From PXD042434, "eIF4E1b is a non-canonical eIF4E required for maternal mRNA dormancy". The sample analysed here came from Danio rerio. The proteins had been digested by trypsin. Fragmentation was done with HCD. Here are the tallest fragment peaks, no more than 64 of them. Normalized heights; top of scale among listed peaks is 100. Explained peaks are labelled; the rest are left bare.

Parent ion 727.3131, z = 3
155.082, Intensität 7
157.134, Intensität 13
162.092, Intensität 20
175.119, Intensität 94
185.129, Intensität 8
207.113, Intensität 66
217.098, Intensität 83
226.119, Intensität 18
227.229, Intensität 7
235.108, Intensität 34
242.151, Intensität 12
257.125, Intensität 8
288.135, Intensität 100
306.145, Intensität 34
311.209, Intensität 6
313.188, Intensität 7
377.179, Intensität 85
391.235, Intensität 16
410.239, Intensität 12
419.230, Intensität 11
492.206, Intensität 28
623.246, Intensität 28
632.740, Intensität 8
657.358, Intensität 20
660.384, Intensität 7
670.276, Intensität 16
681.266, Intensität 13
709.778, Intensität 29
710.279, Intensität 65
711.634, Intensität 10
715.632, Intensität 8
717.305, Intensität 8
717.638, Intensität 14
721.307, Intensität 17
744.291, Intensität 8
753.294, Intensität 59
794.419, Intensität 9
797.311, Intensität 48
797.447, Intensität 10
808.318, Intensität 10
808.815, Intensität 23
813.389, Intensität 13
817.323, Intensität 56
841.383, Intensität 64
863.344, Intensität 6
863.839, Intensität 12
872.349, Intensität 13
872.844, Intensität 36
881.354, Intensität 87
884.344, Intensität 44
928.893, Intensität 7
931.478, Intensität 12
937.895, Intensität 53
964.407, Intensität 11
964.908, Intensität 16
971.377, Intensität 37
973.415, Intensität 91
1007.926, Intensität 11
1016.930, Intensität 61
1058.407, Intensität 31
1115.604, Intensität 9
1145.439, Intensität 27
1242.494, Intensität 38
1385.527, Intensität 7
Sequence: no reliable match